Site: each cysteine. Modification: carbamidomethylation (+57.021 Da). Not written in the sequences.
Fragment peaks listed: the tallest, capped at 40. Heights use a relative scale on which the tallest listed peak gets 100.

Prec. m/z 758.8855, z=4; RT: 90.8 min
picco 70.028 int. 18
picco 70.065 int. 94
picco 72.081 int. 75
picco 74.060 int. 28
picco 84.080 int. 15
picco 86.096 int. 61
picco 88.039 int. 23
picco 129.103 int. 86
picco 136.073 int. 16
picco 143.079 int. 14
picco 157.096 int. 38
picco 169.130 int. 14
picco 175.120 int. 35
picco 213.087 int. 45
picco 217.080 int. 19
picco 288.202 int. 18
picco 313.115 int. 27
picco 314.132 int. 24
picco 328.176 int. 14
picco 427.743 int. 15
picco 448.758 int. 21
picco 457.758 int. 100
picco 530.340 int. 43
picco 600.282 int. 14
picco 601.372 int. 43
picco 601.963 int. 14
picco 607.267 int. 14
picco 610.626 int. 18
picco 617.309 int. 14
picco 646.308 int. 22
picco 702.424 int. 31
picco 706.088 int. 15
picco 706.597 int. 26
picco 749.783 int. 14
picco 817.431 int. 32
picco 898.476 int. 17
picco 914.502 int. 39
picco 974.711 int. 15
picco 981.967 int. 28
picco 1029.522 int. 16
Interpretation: GVPTTLWTYYHAGILDNTDPDTAAK(+43.01)IR
Posterior probability: 0.40
Measured neutral mass: 3031.513 Da
Peak annotations:
ion	m/z
imm. P	70.07
imm. V	72.08
imm. T	74.06
imm. L/I	86.10
imm. D	88.04
a2	129.10
imm. Y	136.07
b2	157.10
y1	175.12
internal DP	213.09
internal TD	217.08
y2	288.20
internal TDP	314.13
y8-H2O^2	448.76
y8^2	457.76
y4	530.34
y5	601.37
y6	702.42
y8	914.50
y9	1029.52

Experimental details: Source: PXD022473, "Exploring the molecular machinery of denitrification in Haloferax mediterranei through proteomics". Source species: Haloferax mediterranei ATCC 33500. Sample conditions: strain: R-4 (ATCC 33500); material: membrane fraction (detergent micelles); genotype: wild type; treatment: anaerobic with 50 mM nitrate (denitrifying); time: 6 days anaerobic incubation; medium: 20% salt water with 0.5% yeast extract; extract: Triton X-100 solubilised membrane proteins; method: reversed-phase peptide LC, positive ESI QTOF, Auto MS/MS. The digesting enzyme was trypsin. Fragmentation mode: CID.